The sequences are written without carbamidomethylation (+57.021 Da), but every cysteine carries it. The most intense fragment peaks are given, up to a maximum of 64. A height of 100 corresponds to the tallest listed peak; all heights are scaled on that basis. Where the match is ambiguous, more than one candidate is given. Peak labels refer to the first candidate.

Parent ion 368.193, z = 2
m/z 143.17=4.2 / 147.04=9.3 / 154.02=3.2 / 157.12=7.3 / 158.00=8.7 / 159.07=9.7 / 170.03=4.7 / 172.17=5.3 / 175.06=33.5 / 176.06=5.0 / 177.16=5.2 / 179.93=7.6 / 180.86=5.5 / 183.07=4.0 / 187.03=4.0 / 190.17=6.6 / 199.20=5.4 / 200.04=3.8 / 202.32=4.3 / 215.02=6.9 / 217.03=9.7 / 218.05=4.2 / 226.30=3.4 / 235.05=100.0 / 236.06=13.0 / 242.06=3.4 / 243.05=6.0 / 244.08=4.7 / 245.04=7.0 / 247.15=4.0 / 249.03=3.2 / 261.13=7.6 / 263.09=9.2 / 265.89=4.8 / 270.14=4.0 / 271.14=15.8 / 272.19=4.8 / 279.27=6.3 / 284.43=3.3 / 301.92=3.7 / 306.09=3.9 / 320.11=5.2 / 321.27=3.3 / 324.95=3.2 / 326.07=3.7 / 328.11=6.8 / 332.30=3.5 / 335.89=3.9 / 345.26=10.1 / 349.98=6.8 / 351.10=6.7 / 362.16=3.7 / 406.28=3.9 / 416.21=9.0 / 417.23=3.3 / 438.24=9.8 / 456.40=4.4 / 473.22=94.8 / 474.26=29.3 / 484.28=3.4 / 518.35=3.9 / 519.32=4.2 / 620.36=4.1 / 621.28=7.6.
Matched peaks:
175.06 y1 +R
345.26 y3 +GL
416.21 y4 +A
473.22 y5 +G
620.36 y6 +F
263.09 b2 +DF
320.11 b3 +G
158.00 y1-NH3
270.14 y2-H2O
271.14 y2-NH3
328.11 y3-NH3
245.04 b2-H2O
235.05 a2
417.23 y4+i
474.26 y5+i
Leading candidate: DFGAGLR [98%]
Modified residues: none | Chemical formula: C32H50N10O10 | Share of listed intensity explained: 57% | Species: Filifactor alocis | Precursor neutral mass: 734.371 Da | Stretches of unproven order: G5-L6

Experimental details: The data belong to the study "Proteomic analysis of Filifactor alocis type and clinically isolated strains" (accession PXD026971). The sample material stems from Filifactor alocis. Sample details: material: cells; medium: fastidious anaerobe agar; time: 3 days; extract: tryptic digest (PreOmics iST). Enzyme: trypsin. Note that the data were acquired on Orbitrap Fusion with HCD fragmentation. Expect fragment mass errors of up to 0.5 m/z.